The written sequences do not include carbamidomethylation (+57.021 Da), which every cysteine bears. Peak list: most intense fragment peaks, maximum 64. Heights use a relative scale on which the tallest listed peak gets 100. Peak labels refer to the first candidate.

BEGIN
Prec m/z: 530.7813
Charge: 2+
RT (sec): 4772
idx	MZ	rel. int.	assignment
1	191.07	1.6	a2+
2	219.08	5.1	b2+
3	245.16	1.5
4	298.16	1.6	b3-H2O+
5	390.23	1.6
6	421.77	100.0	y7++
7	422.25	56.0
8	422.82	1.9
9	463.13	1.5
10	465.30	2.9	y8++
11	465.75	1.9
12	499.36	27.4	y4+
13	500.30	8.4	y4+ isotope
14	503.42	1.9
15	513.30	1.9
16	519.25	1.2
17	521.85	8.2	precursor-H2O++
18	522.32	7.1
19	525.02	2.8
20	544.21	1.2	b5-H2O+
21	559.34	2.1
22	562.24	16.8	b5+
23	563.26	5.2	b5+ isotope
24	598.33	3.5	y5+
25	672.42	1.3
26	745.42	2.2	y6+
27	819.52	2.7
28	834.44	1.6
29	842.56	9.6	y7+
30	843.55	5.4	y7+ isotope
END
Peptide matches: {"MSPFVPNLR": "near certain, 99%"}
Formula: C48H77N13O12S; Calculated mass: 1059.5535 Da; Matched intensity: 70%; Bond coverage: 5 of 8; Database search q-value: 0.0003; From protein: Uncharacterized protein (AB1Y20_009044, A0AB34JZM0); Precursor neutral mass: 1059.548 Da; Residues whose order the peaks leave open: P6-R9

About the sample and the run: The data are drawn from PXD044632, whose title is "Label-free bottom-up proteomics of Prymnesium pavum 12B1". This one is from Prymnesium parvum. Experimental condition: strain: 12B1; material: lyophilized cell pellet; extract: tryptic peptides (urea/SDS lysate). The protein sample was treated with trypsin for digestion. Peptides were fragmented with CID and the spectra were recorded on Orbitrap Fusion. Expect fragment mass errors of up to 0.5 m/z.